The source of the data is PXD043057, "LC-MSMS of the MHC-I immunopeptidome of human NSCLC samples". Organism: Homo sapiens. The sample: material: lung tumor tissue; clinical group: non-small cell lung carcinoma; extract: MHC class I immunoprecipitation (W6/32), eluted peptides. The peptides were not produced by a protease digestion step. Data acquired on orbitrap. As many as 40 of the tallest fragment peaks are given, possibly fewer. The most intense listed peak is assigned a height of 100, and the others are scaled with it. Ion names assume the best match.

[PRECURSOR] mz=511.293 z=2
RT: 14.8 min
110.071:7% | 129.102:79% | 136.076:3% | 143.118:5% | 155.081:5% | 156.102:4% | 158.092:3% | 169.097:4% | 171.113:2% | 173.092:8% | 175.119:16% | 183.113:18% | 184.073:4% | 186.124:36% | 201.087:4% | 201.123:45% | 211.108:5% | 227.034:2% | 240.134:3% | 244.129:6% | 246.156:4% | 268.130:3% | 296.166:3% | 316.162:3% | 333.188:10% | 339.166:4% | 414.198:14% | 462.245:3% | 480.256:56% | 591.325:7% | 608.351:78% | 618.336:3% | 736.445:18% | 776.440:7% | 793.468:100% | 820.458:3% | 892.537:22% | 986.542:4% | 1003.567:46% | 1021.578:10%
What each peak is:
m/z 158.092: y1-17
m/z 175.119: y1
m/z 186.124: int GK
m/z 201.123: a2
m/z 211.108: b2-18
m/z 246.156: y2
m/z 268.130: b3-18
m/z 296.166: y5-17^2+
m/z 316.162: y3-17
m/z 333.188: y3
m/z 462.245: y4-18
m/z 480.256: y4
m/z 591.325: y5-17
m/z 608.351: y5
m/z 736.445: y6
m/z 793.468: y7
m/z 892.537: y8
m/z 1021.578: prec
Putative IDs:
* EVGKKFSAR 0.99
Molecular formula: C45H76N14O13
Monoisotopic mass: 1020.5716 Da
Cleavages seen: 8 of 8
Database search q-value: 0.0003
Protein match: TBC1 domain family member 9B (TBC1D9B, Q66K14)
Residues whose order the peaks leave open: none